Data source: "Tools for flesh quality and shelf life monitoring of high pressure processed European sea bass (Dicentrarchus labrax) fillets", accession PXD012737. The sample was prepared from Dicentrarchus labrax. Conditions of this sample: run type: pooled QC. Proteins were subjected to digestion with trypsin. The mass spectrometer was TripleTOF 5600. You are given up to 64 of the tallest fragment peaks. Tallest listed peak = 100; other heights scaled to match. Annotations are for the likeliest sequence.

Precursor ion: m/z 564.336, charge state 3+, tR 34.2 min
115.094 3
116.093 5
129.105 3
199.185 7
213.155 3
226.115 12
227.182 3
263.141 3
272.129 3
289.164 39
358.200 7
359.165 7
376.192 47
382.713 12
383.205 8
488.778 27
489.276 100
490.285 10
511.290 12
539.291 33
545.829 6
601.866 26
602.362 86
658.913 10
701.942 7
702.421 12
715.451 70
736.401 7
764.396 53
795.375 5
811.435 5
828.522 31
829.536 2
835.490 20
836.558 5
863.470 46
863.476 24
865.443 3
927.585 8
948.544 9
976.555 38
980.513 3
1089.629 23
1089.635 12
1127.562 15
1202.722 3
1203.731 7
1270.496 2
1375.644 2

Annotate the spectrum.
489.276 y5+ | 602.362 y6+ | 715.451 y7+ | 764.396 b7+ | 376.192 y4+ | 289.164 y3+ | 976.555 b9+ | 539.291 b5+ | 828.522 y8+ | 488.778 b9++ | 601.866 b11++ | 863.476 b8+ | 382.713 b7++ | 1089.635 b10+ | 383.205 b3+ | 927.585 y9+ | 359.165 y4-NH3+ | 1202.722 b11+

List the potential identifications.
#1 RPEGVPQVLILLSGGR (99%)

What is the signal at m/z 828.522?
m/z 828.522 is assigned as y8+, that is, the last 8 residues (LILLSGGR), charge 1+.

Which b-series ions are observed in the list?
b3, b5, b7, b8, b9, b10 and b11.

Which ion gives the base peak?
m/z 489.276 is assigned as y5+, that is, the last 5 residues (LSGGR), charge 1+.

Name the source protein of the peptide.
Collagen, type VI, alpha 3 (A0A8P4KB90), residues 106 to 121 (other genes whose proteins hold it: 20).